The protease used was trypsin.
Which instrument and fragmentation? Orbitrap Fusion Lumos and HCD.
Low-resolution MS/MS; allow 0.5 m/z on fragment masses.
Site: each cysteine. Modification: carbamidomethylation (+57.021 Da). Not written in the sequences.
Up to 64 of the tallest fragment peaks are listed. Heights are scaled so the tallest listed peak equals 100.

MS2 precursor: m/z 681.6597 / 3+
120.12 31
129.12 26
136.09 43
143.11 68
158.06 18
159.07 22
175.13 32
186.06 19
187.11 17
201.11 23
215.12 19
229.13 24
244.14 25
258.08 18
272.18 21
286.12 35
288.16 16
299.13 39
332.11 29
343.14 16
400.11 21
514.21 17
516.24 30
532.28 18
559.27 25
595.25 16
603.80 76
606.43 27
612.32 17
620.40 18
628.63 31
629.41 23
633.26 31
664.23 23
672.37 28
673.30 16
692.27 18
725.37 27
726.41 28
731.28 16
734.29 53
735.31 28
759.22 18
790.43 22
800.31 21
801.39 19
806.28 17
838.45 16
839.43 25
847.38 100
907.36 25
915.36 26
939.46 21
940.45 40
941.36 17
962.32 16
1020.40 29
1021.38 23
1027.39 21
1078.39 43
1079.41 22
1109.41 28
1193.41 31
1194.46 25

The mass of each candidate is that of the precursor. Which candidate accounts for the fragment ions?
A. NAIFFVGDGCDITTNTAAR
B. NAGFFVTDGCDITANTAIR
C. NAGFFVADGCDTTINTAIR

Answer A: NAIFFVGDGCDITTNTAAR. The number of matched b and y ions is 11 for A, 3 for B and 3 for C.

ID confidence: 0.99
Explained peaks: 120.12 (immonium F) | 158.06 (a2 or y1-NH3) | 159.07 (y3++) | 175.13 (y1) | 186.06 (b2) | 299.13 (b3) | 514.21 (y5-H2O) | 532.28 (y5 or b10-H2O++) | 633.26 (y6) | 692.27 (b6) | 731.28 (b7-H2O) | 734.29 (y7) | 735.31 (y7 M+1) | 790.43 (y15-H2O++) | 847.38 (y8) | 962.32 (y9)